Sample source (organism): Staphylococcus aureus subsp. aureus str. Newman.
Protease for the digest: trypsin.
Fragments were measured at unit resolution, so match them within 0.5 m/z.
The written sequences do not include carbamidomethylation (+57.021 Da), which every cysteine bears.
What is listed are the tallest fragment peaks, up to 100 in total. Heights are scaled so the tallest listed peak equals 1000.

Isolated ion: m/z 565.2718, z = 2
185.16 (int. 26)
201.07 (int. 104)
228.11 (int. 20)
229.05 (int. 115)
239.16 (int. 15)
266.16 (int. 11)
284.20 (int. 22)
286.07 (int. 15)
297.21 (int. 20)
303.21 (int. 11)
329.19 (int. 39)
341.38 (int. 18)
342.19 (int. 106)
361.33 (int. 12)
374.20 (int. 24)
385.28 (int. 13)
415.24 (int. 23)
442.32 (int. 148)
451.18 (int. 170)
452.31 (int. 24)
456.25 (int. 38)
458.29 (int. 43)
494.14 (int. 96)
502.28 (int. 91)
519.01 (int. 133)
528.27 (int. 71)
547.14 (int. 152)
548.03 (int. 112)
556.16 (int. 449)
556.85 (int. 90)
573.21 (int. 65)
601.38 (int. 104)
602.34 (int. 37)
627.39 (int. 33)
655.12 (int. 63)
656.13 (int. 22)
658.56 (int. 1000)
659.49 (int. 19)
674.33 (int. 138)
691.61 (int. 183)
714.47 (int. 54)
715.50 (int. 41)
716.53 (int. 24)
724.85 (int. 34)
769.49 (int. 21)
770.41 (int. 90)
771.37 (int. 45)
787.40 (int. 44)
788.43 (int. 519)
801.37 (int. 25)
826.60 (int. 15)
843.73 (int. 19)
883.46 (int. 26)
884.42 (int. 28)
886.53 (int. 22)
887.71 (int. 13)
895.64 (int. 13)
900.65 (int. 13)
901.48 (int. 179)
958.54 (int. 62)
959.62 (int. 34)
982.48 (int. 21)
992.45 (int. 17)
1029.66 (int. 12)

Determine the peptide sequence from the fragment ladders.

The precursor ion at m/z 565.2718 carries charge 2+, so its neutral mass is 1128.529 Da.

From a start of water plus a proton (19.018), the y ions read from the C-terminal end:
y 185.16: +166.14 = a gap, not read here
y 329.19: +144.03 = a gap that fits G + S (order open)
y 458.29: +129.10 = E
y 573.21: +114.92 = D
y 674.33: +101.12 = T
y 788.43: +114.10 = N
y 901.48: +113.05 = L/I
Gap from the last y ion to MH+: 228.06 = a gap that fits D + L/I, or E + V, or M + P, or N + N (order open)

With a proton (1.007) as the starting point, the b ladder from the N-terminus reads:
b2 229.05: +228.04 = a gap that fits D + L/I, or E + V, or M + P, or N + N (order open)
b3 342.19: +113.14 = L/I
b4 456.25: +114.06 = N
b 801.37: +345.12 = a gap, not read here
MH+ minus water minus the last b ion: 310.16 = a gap that fits F + Y, or M(+15.99) + Y (order open)

These singly charged ions give only part of the sequence: [228.04]LNTDE[144.03][166.14]. L = Leu or Ile.

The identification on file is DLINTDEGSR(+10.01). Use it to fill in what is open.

The gap of 228.04 is DL, calculated 228.111.
The gap of 144.03 is GS, calculated 144.053.
The gap of 166.14 is R(+10.01), calculated 166.109.
Total: 1128.529 Da calculated, 1128.529 Da from the precursor.

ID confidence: very strong
Matched peaks: 185.16: y1, 201.07: a2, 229.05: b2, 329.19: y3, 342.19: b3, 442.32: y8-H2O^2+, 451.18: y8^2+, 456.25: b4, 458.29: y4, 556.16: prec-H2O^2+, 573.21: y5, 674.33: y6, 770.41: y7-H2O, 788.43: y7, 801.37: b7, 883.46: y8-H2O, 884.42: y8-NH3, 901.48: y8